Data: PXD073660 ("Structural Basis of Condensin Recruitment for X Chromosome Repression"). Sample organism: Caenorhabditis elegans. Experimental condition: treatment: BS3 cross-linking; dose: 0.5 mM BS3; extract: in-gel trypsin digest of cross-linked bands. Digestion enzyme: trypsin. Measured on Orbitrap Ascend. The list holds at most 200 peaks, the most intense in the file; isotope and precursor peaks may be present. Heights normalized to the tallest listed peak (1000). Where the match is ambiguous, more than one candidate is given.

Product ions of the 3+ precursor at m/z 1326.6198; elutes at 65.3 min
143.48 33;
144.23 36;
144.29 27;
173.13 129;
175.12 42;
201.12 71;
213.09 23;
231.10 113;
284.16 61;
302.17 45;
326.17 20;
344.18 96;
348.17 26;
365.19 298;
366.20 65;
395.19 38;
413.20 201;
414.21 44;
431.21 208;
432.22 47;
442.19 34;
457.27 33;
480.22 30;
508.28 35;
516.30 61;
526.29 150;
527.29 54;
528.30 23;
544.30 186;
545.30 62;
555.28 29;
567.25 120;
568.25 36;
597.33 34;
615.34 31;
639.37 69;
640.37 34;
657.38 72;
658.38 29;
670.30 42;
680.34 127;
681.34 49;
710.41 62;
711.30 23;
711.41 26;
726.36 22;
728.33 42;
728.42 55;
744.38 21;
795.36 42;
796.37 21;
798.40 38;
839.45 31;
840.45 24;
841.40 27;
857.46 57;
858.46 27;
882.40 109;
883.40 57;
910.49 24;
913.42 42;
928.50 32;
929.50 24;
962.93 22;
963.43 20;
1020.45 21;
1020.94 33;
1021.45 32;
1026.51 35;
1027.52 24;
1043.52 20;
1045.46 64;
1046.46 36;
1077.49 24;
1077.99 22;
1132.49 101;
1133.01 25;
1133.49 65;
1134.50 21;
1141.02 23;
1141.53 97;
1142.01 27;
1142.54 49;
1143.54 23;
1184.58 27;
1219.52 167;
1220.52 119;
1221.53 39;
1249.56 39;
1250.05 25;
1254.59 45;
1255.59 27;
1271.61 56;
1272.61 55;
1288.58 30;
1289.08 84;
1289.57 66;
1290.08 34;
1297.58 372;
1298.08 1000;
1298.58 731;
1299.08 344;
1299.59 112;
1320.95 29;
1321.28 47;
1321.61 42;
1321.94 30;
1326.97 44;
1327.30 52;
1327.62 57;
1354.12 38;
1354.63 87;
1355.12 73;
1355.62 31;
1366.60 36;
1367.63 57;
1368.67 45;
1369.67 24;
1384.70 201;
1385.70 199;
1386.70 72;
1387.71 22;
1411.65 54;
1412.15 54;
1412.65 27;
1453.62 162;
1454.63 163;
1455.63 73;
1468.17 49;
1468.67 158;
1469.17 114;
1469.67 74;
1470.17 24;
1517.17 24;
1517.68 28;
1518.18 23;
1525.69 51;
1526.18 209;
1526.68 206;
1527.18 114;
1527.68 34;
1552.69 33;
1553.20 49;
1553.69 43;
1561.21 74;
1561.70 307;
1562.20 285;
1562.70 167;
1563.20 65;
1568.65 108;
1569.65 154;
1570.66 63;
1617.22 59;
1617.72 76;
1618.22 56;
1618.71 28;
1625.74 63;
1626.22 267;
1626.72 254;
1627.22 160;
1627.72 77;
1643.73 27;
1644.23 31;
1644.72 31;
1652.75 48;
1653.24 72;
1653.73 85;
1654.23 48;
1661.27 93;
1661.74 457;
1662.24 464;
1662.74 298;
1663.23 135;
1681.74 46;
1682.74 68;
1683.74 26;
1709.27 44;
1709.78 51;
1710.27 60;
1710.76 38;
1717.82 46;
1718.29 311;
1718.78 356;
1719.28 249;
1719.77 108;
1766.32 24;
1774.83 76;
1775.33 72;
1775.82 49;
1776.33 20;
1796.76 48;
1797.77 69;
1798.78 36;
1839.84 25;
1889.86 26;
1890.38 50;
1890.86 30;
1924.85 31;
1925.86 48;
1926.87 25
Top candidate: SITEIIAEADNNIPSEQIDKDIDSFSSYSDISDW(kyn)R (prob. 90%)
PTMs: oxidation to kynurenine on W34; Chemical formula: C170H261N43O67; Theoretical neutral mass: 3976.8338 Da; Protein: Condensin complex subunit 1 (dpy-28, Q9U2M1); Protein positions: 47-81; Species: Caenorhabditis elegans; Measured neutral mass: 3976.838 Da
Peak annotations: a2 = 173.13, y1 = 175.12, b2 = 201.12, internal-TE-H2O = 213.09, internal-TE = 231.10, b3-H2O = 284.16, b3 = 302.17, internal-ITE-H2O = 326.17, internal-ITE = 344.18, y2-NH3 = 348.17, y2 = 365.19, y2 M+1 = 366.20, b4-H2O = 413.20, b4-H2O M+1 = 414.21, b4 = 431.21, b4 M+1 = 432.22, internal-PSEQ = 442.19, internal-ITEI = 457.27, y3 = 480.22, a5 = 516.30, b5-H2O = 526.29, b5-H2O M+1 = 527.29, b5-H2O M+2 = 528.30, b5 = 544.30, b5 M+1 = 545.30, internal-PSEQI = 555.28, y4 = 567.25, y4 M+1 = 568.25, b6-H2O = 639.37, b6-H2O M+1 = 640.37, b6 = 657.38, b6 M+1 = 658.38, internal-PSEQID = 670.30, y5 = 680.34, y5 M+1 = 681.34, b7-H2O = 710.41, b7-H2O M+1 = 711.41, b7 = 728.42, y6 = 795.36, y6 M+1 = 796.37, b8-H2O = 839.45, b8-H2O M+1 = 840.45, b8 = 857.46, b8 M+1 = 858.46, y7 = 882.40, y7 M+1 = 883.40, b9-H2O = 910.49, b9 = 928.50, b9 M+1 = 929.50, y16++ = 962.93, y16++ M+1 = 963.43, y17++ = 1020.45, y17++ M+1 = 1020.94, y17++ M+2 = 1021.45, b10 = 1043.52, y8 = 1045.46, y8 M+1 = 1046.46, y9 = 1132.49, y9 M+1 = 1133.49, y9 M+2 = 1134.50, y19++ = 1141.02, y10 = 1219.52, y10 M+1 = 1220.52, y10 M+2 = 1221.53, b12-NH3 = 1254.59, b12-NH3 M+1 = 1255.59, b12 = 1271.61, b12 M+1 = 1272.61, y22-H2O++ = 1288.58, y22-NH3++ = 1289.08, y22-NH3++ M+1 = 1289.57, y22-NH3++ M+2 = 1290.08, y22++ = 1297.58, y22++ M+1 = 1298.08, y22++ M+2 = 1298.58, y22++ M+3 = 1299.08, p-NH3+++ = 1320.95, p-NH3+++ M+1 = 1321.28, p-NH3+++ M+2 = 1321.61, p-NH3+++ M+3 = 1321.94, y23++ = 1354.12, y23++ M+1 = 1354.63, y23++ M+2 = 1355.12, y23++ M+3 = 1355.62, y11 = 1366.60, b13 = 1384.70, b13 M+1 = 1385.70, b13 M+2 = 1386.70, b13 M+3 = 1387.71, y12 = 1453.62, y12 M+1 = 1454.63, y12 M+2 = 1455.63, y25++ = 1468.17, y25++ M+1 = 1468.67, y25++ M+2 = 1469.17, y25++ M+3 = 1469.67, y26-NH3++ = 1517.17, y26-NH3++ M+1 = 1517.68, y26-NH3++ M+2 = 1518.18, y26++ = 1525.69, y27-NH3++ = 1552.69, y27-NH3++ M+1 = 1553.20, y27-NH3++ M+2 = 1553.69, y27++ = 1561.21, y13 = 1568.65, y13 M+1 = 1569.65, y13 M+2 = 1570.66, y28-NH3++ = 1617.22, y28-NH3++ M+1 = 1617.72, y28-NH3++ M+2 = 1618.22, y28-NH3++ M+3 = 1618.71, y14 = 1681.74, y14 M+1 = 1682.74, y14 M+2 = 1683.74, y30-NH3++ = 1709.27, y30-NH3++ M+1 = 1709.78, y30-NH3++ M+2 = 1710.27, y30-NH3++ M+3 = 1710.76, y15 = 1796.76, y15 M+1 = 1797.77, y15 M+2 = 1798.78, y16 = 1924.85, y16 M+1 = 1925.86, y16 M+2 = 1926.87